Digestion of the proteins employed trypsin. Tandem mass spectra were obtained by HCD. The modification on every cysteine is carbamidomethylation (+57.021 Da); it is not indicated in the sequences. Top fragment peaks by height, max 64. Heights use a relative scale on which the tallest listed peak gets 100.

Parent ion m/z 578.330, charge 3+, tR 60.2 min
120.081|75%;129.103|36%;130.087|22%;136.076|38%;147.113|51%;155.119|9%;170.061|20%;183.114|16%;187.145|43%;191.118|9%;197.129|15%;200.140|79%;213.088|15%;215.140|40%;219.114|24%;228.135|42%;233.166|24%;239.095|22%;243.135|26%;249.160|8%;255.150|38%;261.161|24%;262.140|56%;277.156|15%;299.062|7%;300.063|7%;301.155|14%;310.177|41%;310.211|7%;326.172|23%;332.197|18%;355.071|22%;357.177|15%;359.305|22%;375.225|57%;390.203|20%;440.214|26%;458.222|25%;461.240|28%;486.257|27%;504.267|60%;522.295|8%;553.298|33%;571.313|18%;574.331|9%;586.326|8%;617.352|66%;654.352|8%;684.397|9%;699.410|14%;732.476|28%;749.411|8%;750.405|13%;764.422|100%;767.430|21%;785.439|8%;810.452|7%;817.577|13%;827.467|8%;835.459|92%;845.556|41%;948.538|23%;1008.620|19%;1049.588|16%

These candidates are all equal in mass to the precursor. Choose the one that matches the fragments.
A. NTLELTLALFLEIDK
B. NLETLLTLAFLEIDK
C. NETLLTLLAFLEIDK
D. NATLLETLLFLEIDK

Choice B (NLETLLTLAFLEIDK). Count of matched b and y ions: 10 for A, 15 for B, 11 for C and 6 for D.

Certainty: 99%
Interpreted peaks: 147.113 = y(1); 262.140 = y(2); 375.225 = y(3); 504.267 = y(4); 617.352 = y(5); 764.422 = y(6); 835.459 = y(7); 948.538 = y(8); 1049.588 = y(9); 228.135 = b(2); 357.177 = b(3); 458.222 = b(4); 571.313 = b(5); 684.397 = b(6); 785.439 = b(7); 129.103 = y(1)-H2O; 130.087 = y(1)-NH3; 486.257 = y(4)-H2O; 440.214 = b(4)-H2O; 553.298 = b(5)-H2O; 767.430 = b(7)-H2O; 200.140 = a(2); 187.145 = internal TL-CO; 191.118 = internal AF-CO; 197.129 = internal TL-H2O; 215.140 = internal TL; 219.114 = internal AF; 233.166 = internal FL-CO; 243.135 = internal LE; 261.161 = internal FL; 332.197 = internal LAF; 390.203 = internal FLE; 461.240 = internal AFLE; 120.081 = imm. F